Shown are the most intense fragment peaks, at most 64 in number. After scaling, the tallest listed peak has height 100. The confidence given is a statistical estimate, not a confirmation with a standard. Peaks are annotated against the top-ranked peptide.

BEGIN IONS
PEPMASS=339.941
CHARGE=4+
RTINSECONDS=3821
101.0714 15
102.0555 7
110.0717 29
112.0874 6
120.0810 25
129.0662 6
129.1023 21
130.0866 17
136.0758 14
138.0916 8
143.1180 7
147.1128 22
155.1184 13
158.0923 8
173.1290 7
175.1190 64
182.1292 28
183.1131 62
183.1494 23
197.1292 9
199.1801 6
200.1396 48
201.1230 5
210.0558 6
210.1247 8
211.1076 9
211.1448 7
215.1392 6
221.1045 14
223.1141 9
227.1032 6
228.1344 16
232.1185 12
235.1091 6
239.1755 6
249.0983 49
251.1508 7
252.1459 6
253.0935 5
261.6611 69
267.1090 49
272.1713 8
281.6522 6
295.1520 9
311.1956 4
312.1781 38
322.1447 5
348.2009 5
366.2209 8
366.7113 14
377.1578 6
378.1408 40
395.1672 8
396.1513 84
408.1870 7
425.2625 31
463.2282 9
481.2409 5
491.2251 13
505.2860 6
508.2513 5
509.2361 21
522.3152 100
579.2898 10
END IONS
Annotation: {"175.1190": "y1", "312.1781": "y2", "425.2625": "y3", "522.3152": "y4", "261.6611": "y4²⁺", "311.1956": "y5²⁺", "267.1090": "b2", "396.1513": "b3", "509.2361": "b4", "158.0923": "y1-NH3", "295.1520": "y2-NH3", "505.2860": "y4-NH3", "366.7113": "y6-NH3²⁺", "249.0983": "b2-H2O", "378.1408": "b3-H2O", "491.2251": "b4-H2O", "102.0555": "a1", "481.2409": "a4", "183.1494": "int PL-CO", "197.1292": "int VP", "200.1396": "int VQ-CO", "211.1448": "int PL", "228.1344": "int VQ", "251.1508": "int LH", "348.2009": "int PLH", "101.0714": "imm(Q)", "110.0717": "imm(H)", "112.0874": "imm(R-NH3)"}
Candidates: {"EHEIVQVPLHR": "confident, 99%"}
Chemical formula: C60H97N19O17
Explained intensity: 66%
From protein: Calcineurin-interacting protein 2 (cnp-2, Q9U2D6)
Organism: Caenorhabditis elegans

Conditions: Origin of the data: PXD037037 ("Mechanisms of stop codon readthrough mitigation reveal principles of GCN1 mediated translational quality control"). Species listed for the study: Caenorhabditis elegans and Homo sapiens. Protease: trypsin. Measured on Q Exactive HF (HCD).